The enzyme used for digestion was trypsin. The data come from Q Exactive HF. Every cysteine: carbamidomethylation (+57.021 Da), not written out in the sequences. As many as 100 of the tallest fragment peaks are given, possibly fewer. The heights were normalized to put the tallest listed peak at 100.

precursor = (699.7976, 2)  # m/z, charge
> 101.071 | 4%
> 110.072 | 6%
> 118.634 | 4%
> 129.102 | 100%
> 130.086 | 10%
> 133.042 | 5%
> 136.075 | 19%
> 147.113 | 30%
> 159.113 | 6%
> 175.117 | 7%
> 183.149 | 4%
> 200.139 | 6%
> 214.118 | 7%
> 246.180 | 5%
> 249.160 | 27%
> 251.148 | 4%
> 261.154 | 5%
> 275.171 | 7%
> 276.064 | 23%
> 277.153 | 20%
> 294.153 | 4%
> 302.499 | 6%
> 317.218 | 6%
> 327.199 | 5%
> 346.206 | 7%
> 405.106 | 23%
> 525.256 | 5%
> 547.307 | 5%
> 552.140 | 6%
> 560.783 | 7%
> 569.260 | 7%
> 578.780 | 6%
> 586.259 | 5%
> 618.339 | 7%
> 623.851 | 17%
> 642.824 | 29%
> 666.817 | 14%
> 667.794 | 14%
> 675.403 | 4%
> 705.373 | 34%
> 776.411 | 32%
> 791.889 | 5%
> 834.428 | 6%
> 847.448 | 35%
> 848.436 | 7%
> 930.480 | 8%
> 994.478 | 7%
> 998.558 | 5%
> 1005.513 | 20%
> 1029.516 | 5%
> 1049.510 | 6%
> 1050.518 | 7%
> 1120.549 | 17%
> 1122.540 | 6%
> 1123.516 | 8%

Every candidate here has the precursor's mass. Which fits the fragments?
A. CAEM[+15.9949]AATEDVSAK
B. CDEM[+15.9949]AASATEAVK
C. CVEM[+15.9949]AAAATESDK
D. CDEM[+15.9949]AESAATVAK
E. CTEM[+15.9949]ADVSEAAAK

The answer is B.

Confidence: 99%
Ions assigned: 147.113: y1 +K, 246.180: y2 +V, 317.218: y3 +A, 547.307: y5 +TE, 618.339: y6 +A, 705.373: y7 +S, 776.411: y8 +A, 847.448: y9 +A, 994.478: y10 +M[+15.9949], 1123.516: y11 +E, 276.064: b2 +CD, 405.106: b3 +E, 552.140: b4 +M[+15.9949], 129.102: y1-H2O, 130.086: y1-NH3, 930.480: y10-CH4SO, 133.042: a1, 667.794: parent-CH4SO 2+